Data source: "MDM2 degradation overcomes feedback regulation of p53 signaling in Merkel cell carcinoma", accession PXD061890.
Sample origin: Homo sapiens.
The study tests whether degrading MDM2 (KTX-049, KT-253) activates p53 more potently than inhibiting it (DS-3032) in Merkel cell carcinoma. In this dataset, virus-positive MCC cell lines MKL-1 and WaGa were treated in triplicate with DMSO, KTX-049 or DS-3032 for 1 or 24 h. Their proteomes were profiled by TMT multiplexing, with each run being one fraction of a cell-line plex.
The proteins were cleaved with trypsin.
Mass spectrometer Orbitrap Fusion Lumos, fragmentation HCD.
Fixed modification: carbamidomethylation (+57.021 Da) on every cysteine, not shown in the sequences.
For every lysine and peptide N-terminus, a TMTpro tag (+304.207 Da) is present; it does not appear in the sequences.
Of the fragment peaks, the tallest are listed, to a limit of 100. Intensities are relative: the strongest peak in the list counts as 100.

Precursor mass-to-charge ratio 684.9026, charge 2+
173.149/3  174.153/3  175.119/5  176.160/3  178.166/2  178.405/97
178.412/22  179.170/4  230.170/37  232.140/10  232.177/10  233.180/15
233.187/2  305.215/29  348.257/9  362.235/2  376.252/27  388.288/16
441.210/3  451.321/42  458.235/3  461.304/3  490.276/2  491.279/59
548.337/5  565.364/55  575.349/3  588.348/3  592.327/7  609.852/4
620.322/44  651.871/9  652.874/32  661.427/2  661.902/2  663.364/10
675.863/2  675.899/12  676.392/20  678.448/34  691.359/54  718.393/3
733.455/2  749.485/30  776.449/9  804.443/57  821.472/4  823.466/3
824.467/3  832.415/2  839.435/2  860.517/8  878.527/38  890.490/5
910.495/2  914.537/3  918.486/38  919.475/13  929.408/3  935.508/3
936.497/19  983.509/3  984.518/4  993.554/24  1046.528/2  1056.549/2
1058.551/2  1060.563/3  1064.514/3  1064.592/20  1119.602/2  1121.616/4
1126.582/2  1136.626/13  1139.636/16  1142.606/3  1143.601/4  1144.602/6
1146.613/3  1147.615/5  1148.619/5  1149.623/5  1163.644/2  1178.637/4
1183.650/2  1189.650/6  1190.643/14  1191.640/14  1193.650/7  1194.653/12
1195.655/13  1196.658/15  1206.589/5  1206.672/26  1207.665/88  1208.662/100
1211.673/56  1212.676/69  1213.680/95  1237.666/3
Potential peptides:
- ADEALNK (0.99)
Modifications: only the fixed ones; Elemental formula: C47[13C]14H103N11[15N]4O19; Monoisotopic mass: 1367.7906 Da; Bond coverage: 6 of 6; Protein match: DNA mismatch repair protein Msh6 (MSH6, P52701); Location: 179-185
What each peak is:
ion	m/z
b2	491.279
b5	804.443
y2	565.364
b4	691.359
b3	620.322
y1	451.321
y5	878.527
b6	918.486
y3	678.448
y4	749.485
tag ion	305.215
b1	376.252
y6	993.554
p-NH3(2+)	676.392
p-H2O(2+)	675.899
a4	663.364
a1	348.257
a5	776.449
y5-H2O	860.517
a3	592.327
y2-NH3	548.337
a6	890.490
y3-NH3	661.427
Likely also present: GVNTFSPEGR [z=2] - y1 175.119, y2 232.140, y4 458.235, b2 461.304, b3 575.349, b5 823.466, b6 910.495